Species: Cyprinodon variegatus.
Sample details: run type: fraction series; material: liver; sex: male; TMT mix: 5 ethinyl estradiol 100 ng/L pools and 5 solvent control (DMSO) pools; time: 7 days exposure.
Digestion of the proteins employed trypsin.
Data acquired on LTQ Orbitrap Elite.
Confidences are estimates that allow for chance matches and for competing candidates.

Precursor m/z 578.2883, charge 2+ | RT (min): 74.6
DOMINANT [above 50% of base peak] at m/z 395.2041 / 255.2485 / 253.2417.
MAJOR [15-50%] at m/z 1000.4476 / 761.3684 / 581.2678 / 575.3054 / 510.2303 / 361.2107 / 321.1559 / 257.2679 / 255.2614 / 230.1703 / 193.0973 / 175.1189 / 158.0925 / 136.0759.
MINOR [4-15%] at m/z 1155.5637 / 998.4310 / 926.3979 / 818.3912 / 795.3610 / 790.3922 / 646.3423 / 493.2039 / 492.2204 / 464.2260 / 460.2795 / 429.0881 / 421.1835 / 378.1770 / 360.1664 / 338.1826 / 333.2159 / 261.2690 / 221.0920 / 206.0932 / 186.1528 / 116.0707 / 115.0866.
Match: (tmt)-MVDAN(deam)GYR [99%]
Modifications: a TMT 6/10/11-plex tag on the N-terminus and deamidation on N5
Mass error: +2.4 ppm
Explained intensity: 64%
From protein: Alpha-aminoadipic semialdehyde synthase, mitochondrial (A0A3Q2FFP1)
Protein positions: 89-96
Interpreted peaks:
imm Y 136.0759
y1-NH3 158.0925
y1 175.1189
int(GY-CO) 193.0973
int(GY) 221.0920
intact tag 230.1703
y2-NH3 321.1559
a1 333.2159
y2 338.1826
b1 361.2107
y3-NH3 378.1770
y3 395.2041
b2 460.2795
y4-H2O 492.2204
y4-NH3 493.2039
y4 510.2303
b3 575.3054
y5 581.2678
b4 646.3423
b5 761.3684
a6 790.3922
y7 795.3610
b6 818.3912
precursor 1155.5637